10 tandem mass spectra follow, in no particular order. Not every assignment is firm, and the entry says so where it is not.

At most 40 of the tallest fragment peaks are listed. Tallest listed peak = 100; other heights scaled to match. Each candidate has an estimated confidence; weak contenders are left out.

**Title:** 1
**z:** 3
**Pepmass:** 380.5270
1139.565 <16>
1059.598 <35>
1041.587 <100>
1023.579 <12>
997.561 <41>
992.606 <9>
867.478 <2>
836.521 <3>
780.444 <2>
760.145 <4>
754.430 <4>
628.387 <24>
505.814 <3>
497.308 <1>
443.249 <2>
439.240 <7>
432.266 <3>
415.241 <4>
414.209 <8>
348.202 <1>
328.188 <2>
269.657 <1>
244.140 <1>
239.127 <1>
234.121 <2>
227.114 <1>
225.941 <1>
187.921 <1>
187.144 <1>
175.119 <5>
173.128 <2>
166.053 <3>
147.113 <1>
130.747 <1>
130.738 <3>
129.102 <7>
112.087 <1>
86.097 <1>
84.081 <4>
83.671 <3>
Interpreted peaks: no assignments
Peptide call: unidentified

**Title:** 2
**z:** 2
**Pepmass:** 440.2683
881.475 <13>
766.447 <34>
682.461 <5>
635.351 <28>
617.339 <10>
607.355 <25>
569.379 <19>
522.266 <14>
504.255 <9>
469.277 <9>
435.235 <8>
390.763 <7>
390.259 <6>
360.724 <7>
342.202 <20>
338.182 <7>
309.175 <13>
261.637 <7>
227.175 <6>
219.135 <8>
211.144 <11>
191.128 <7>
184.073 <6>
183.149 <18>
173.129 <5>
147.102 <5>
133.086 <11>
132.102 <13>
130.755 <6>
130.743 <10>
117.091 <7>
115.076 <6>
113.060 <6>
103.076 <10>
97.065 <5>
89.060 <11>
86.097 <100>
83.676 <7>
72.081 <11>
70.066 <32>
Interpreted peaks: no assignments
Peptide call: not identified

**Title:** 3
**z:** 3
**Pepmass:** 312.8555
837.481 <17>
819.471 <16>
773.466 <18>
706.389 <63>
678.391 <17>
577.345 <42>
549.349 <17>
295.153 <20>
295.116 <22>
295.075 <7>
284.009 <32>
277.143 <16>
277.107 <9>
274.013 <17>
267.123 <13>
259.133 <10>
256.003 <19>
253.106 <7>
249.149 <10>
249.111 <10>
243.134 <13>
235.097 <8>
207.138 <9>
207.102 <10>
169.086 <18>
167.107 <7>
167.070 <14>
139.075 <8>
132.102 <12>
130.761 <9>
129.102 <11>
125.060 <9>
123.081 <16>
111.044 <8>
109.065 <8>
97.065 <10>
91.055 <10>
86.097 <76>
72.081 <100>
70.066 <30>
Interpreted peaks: no assignments
Peptide call: none found

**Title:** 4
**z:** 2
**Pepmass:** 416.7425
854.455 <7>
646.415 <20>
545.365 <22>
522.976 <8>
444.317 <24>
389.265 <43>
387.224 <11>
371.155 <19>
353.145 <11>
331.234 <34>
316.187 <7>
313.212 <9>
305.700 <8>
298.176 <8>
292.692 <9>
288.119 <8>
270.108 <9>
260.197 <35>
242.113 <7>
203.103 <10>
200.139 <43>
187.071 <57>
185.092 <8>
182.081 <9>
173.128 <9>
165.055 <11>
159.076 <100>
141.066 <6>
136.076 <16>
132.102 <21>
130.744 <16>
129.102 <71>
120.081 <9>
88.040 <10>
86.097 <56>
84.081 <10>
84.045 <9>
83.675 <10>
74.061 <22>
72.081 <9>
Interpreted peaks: y1 +I (132.10) | y2 +K (260.20) | y3 +A (331.23) | y4 +I (444.32) | y5 +T (545.37) | y6 +T (646.42) | b2 +DA (187.07) | b3 +T (288.12) | b3-H2O (270.11) | b4-H2O (371.16) | a1 (88.04) | a2 (159.08) | int(TT-H2O) (185.09) | int(AK) (200.14) | int(TT) (203.10) | int(TTI-H2O) (298.18) | int(TTI) (316.19) | int(ATTI) (387.22) | imm T (74.06) | imm K-NH3 (84.08) | imm L/I (86.10)
Peptide call: DATTIAKI (98%)
PTMs: none
Theoretical neutral mass: 831.4702 Da
Precursor mass error: +0.3 ppm
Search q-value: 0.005
From protein: Phosphatidylinositol 4,5-bisphosphate 3-kinase catalytic subunit gamma isoform (PIK3CG, P48736)
Position in protein: 884-891
Species: Homo sapiens

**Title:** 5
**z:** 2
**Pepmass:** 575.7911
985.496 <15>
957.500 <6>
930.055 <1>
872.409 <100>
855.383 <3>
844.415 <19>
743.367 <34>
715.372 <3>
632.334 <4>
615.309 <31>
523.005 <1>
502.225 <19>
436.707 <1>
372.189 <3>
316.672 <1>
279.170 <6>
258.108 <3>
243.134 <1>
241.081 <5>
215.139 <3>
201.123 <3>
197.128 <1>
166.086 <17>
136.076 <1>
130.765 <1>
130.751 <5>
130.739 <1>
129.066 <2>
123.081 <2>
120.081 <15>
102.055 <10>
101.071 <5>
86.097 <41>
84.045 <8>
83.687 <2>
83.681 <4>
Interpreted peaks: y1 +F (166.09) | y2 +L (279.17) | b4 (502.23) | b5 +L (615.31) | b6 +Q (743.37) | b6++ (372.19) | b7 +E (872.41) | b7++ (436.71) | b8 +L (985.50) | y5-NH3 (632.33) | b7-NH3 (855.38) | a6 (715.37) | a7 (844.42) | a8 (957.50) | int(EL-CO) (215.14) | int(EL) (243.13) | int(QE) (258.11) | imm E-H2O (84.05) | imm L/I (86.10) | imm Q (101.07) | imm E (102.06) | imm F (120.08)
Peptide call: RETDLQELF (90%)
PTMs: none
Theoretical neutral mass: 1149.5666 Da
Precursor mass error: +0.9 ppm
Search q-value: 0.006
From protein: Eukaryotic translation initiation factor 3 subunit G (EIF3G, O75821)
Position in protein: 251-259
Species: Homo sapiens

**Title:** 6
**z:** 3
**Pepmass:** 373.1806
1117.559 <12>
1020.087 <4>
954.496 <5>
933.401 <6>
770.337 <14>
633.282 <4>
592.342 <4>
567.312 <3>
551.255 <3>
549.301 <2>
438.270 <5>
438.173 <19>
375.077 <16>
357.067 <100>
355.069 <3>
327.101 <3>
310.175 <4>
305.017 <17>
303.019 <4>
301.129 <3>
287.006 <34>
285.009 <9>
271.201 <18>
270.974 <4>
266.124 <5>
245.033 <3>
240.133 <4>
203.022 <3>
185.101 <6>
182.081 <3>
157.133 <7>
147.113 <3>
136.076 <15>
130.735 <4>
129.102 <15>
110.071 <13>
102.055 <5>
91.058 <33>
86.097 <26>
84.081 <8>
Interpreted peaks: y1 +K (147.11) | y5 (633.28) | y6 +H (770.34) | y7 +Y (933.40) | y1-H2O (129.10) | a2 (157.13) | imm K-NH3 (84.08) | imm L/I (86.10) | imm E (102.06) | imm H (110.07) | imm Y (136.08)
Peptide call: ALYHNNEEK (85%)
PTMs: none
Theoretical neutral mass: 1116.5200 Da
Precursor mass error: -0.0 ppm
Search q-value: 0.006
From protein: SPRY domain-containing protein 7 (SPRYD7, Q5W111)
Position in protein: 107-115
Species: Homo sapiens

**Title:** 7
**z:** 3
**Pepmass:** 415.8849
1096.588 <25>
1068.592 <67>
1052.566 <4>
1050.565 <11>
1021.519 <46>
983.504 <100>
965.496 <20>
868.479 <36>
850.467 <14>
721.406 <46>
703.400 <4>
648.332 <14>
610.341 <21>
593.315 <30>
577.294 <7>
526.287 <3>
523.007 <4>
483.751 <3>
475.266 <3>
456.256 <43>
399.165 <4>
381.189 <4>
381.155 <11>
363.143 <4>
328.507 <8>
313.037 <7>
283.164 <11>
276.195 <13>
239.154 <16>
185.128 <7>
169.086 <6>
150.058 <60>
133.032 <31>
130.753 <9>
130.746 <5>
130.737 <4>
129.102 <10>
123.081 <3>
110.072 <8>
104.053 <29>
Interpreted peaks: y1 +M (150.06) | b4 (456.26) | b5 +H (593.32) | b6 +K (721.41) | b7 +F (868.48) | b8 +D (983.50) | b9 +L (1096.59) | b6-H2O (703.40) | b7-H2O (850.47) | b8-H2O (965.50) | a9 (1068.59) | int(DHK) (381.19) | imm M (104.05) | imm H (110.07)
Peptide call: ARLDHKFDLM (95%)
PTMs: none
Theoretical neutral mass: 1244.6336 Da
Precursor mass error: -0.6 ppm
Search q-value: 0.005

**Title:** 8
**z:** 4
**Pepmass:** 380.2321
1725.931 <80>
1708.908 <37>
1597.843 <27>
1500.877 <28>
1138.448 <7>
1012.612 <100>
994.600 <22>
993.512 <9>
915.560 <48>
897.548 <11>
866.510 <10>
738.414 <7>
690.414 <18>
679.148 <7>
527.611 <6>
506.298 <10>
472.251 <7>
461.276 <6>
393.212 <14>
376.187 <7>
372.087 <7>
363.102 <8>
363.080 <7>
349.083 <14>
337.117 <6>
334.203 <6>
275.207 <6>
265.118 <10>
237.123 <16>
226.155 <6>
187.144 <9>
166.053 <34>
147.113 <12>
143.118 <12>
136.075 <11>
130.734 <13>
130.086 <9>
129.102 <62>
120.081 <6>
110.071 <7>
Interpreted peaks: y1 +K (147.11) | y2 +K (275.21) | y6 (690.41) | y8 +PK (915.56) | y9 +P (1012.61) | b3 +KTY (393.21) | b4 +I (506.30) | y1-H2O (129.10) | y1-NH3 (130.09) | y8-H2O (897.55) | y9-H2O (994.60) | b3-NH3 (376.19) | imm Y (136.08)
Peptide call: KTYIPPKGETKKK (98%)
PTMs: none
Theoretical neutral mass: 1516.8977 Da
Precursor mass error: +1.0 ppm
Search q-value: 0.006

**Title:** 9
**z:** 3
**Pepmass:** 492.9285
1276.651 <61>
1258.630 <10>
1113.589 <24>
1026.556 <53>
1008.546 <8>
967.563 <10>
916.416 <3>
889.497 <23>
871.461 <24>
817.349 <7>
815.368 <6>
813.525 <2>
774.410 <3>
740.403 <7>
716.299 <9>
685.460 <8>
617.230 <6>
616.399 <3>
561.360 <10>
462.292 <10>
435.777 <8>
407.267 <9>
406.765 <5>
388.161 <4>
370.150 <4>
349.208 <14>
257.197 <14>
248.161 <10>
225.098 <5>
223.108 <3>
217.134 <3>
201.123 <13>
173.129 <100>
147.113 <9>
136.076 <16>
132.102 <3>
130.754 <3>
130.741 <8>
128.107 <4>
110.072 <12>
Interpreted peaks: y1 +K (147.11) | y2 +T (248.16) | y3 +T (349.21) | y4 +L (462.29) | y5 +V (561.36) | y8 +NDV (889.50) | y9 +H (1026.56) | y10 +S (1113.59) | y11 +Y (1276.65) | b2 +SL (201.12) | b7 (817.35) | b8 +V (916.42) | y9-H2O (1008.55) | a2 (173.13) | int(SH) (225.10) | int(YSH-H2O) (370.15) | int(YSH) (388.16) | imm H (110.07) | imm Y (136.08)
Peptide call: SLYSHNDVVLTTK (99%)
PTMs: none
Theoretical neutral mass: 1475.7620 Da
Precursor mass error: +1.1 ppm
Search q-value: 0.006
From protein: DDB1- and CUL4-associated factor 10 (DCAF10, Q5QP82)
Position in protein: 523-535
Species: Homo sapiens

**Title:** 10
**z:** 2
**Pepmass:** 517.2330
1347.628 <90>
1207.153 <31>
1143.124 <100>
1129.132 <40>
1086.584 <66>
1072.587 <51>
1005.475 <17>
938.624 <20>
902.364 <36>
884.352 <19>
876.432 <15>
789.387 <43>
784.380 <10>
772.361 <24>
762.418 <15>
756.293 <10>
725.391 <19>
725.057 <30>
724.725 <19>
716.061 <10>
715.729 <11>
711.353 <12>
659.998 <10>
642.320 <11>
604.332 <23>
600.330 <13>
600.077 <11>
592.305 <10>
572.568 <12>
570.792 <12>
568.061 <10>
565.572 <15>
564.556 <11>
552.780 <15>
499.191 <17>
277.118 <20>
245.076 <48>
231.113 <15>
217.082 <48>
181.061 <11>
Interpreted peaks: y6 (642.32) | y7 +F (789.39) | b2 +DE (245.08) | b8 (902.36) | y7-NH3 (772.36) | b7-H2O (756.29) | b8-H2O (884.35) | a2 (217.08)
Peptide call: DEFGHTSQL (85%)
PTMs: none
Theoretical neutral mass: 1032.4512 Da
Precursor mass error: +0.2 ppm
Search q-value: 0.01
From protein: Structural maintenance of chromosomes flexible hinge domain-containing protein 1 (SMCHD1, A6NHR9)
Position in protein: 849-857
Species: Homo sapiens

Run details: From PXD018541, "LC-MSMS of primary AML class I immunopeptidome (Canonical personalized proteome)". The sample material stems from Homo sapiens. No protease was used to prepare these peptides. These spectra were measured on Q Exactive HF.